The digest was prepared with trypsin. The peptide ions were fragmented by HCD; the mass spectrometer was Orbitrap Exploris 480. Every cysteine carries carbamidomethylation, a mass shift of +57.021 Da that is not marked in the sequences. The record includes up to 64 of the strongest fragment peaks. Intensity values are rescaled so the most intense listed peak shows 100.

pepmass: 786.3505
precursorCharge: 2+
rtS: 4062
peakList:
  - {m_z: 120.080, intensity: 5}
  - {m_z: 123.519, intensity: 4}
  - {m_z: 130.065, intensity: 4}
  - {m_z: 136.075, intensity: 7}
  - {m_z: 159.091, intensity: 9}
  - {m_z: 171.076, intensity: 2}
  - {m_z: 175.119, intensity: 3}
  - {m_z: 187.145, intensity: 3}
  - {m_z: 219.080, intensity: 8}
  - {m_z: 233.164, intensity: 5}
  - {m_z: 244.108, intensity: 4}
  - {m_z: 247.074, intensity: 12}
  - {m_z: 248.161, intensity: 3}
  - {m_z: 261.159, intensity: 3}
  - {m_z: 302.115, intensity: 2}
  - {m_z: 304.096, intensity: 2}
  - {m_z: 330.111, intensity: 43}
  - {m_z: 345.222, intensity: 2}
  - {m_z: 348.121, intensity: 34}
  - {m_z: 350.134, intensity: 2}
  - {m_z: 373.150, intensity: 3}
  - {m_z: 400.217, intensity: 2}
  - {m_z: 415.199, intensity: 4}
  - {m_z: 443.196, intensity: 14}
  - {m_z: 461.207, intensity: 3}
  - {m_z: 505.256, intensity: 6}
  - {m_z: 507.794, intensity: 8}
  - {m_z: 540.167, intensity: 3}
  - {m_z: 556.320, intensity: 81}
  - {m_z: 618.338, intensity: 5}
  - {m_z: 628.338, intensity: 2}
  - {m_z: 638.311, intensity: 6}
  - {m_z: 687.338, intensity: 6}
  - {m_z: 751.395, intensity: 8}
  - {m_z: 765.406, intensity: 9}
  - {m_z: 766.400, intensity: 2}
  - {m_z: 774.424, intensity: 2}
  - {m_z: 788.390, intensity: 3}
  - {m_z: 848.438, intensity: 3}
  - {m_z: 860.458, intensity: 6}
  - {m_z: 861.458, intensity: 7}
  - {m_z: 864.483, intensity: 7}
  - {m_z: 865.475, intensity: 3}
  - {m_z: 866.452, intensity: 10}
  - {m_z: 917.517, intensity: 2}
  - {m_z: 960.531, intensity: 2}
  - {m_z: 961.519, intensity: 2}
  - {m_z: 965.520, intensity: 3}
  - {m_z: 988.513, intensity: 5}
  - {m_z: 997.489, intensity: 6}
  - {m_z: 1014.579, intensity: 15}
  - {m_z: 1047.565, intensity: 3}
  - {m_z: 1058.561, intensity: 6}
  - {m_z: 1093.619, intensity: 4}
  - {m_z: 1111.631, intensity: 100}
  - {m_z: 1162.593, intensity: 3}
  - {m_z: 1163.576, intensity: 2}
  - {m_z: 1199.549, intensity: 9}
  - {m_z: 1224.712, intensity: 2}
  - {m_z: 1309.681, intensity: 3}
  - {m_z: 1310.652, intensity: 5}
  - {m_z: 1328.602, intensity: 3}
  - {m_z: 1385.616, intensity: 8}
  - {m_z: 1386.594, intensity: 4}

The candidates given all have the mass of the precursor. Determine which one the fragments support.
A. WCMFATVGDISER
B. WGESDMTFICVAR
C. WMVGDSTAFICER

Answer: B

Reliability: 0.99
Annotated peaks:
- y7, 866.45
- W immonium, 159.09
- y6, 765.41
- y10, 1199.55
- y12, 1385.62
- y4, 505.26
- y8, 997.49
- y5, 618.34
- F immonium, 120.08
- b2, 244.11
- y11, 1328.60
- y7-18, 848.44
- y1, 175.12
- b3, 373.15
- y3, 345.22